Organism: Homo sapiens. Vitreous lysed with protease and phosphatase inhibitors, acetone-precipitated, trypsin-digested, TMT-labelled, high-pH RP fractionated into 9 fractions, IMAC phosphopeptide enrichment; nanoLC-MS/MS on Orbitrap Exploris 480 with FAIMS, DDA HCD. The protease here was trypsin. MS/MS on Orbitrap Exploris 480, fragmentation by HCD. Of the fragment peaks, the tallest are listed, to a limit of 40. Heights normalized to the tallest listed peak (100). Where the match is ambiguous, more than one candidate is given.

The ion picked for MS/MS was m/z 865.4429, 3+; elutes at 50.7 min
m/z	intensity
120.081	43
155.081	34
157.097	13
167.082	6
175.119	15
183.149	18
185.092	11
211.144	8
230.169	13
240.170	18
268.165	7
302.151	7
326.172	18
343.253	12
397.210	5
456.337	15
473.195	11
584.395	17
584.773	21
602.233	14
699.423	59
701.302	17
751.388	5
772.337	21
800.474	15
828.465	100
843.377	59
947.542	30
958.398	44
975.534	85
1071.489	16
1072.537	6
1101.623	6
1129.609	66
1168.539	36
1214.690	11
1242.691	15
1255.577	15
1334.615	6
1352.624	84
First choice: unidentified